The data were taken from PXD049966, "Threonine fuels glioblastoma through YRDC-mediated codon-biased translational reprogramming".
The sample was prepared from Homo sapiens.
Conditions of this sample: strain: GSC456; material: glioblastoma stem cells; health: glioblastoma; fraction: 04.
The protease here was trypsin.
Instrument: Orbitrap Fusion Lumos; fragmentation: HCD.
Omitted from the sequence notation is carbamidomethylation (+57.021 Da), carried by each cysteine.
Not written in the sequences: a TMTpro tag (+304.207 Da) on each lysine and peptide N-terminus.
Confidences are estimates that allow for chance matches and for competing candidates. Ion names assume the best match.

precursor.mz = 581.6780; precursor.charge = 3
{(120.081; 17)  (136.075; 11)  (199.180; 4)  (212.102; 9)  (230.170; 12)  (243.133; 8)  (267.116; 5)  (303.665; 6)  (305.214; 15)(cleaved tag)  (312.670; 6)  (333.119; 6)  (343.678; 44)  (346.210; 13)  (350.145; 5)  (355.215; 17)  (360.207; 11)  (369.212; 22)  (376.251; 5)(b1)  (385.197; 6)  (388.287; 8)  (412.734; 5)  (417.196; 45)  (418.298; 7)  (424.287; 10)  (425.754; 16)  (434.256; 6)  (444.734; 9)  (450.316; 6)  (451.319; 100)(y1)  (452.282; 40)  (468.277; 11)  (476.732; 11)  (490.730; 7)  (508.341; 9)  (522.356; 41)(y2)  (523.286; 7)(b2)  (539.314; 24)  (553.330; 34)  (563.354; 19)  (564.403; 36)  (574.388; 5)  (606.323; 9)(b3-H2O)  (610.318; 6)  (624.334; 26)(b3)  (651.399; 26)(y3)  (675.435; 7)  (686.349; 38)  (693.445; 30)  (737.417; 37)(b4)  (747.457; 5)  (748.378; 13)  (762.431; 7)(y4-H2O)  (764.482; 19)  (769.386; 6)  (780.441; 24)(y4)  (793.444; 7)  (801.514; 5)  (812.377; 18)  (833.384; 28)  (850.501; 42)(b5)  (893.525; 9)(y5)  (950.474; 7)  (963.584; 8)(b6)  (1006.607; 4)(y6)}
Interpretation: AM(ox)TILLEEAK (prob. 99%)
Error: -1.3 ppm
Intensity explained: 34%
Bond coverage: 9 of 9
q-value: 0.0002
Source protein: Double-stranded RNA-specific adenosine deaminase (ADAR, P55265)
Taxon: Homo sapiens